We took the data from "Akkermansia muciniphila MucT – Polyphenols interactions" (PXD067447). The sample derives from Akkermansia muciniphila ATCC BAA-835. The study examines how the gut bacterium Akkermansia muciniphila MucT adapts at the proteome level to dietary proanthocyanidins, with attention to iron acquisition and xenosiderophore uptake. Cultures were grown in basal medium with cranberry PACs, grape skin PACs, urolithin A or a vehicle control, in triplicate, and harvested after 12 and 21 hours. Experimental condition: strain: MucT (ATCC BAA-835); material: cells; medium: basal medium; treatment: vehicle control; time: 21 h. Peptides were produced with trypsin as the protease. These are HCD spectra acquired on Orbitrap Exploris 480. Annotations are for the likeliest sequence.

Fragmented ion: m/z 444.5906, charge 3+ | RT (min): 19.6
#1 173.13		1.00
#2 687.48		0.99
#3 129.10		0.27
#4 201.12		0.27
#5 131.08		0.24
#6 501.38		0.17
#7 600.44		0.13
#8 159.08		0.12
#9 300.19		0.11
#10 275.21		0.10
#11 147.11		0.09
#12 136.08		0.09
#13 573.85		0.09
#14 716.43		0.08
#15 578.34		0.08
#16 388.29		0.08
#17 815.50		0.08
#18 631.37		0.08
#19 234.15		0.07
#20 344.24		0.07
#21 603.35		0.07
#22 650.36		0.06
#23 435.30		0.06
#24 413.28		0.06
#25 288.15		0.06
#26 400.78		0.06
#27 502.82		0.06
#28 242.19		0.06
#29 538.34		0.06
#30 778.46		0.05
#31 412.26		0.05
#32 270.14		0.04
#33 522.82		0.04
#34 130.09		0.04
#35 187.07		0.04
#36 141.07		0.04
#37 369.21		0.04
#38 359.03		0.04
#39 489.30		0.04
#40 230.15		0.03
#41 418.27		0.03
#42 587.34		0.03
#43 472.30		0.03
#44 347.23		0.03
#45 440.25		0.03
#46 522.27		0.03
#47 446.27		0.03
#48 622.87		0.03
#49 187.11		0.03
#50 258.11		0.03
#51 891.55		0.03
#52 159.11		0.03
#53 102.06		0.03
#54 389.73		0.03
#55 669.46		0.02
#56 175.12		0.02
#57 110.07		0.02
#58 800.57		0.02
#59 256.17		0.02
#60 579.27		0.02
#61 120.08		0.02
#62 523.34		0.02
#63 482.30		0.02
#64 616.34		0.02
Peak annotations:
m/z 147.11: y1
m/z 234.15: y2
m/z 347.23: y3
m/z 418.27: y4
m/z 489.30: y5
m/z 603.35: y6
m/z 716.43: y7
m/z 815.50: y8
m/z 472.30: y9++
m/z 522.82: y10++
m/z 587.34: y11++
m/z 622.87: y12++
m/z 159.08: b2
m/z 129.10: y1-H2O
m/z 130.09: y1-NH3
m/z 201.12: y4-NH3++
m/z 578.34: y11-H2O++
m/z 141.07: b2-H2O
m/z 131.08: a2
m/z 256.17: int. AAI
m/z 102.06: Imm-E
Hits:
1. SAETKVINAAISK (high, 99%)
Theoretical neutral mass: 1330.7456 Da
Error: +3.3 ppm
Explained intensity: 30%
Cleavages seen: 12 of 12
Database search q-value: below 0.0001
Species: Akkermansia muciniphila
Precursor neutral mass: 1330.750 Da
Residues the ladder does not order: none
Further peaks fit a co-eluting peptide: SLSVLLKK (2+, m/z 444.30): y2 275.21, b3 288.15, y3 388.29, y4 501.38, y5 600.44, y6 687.48, y7 800.57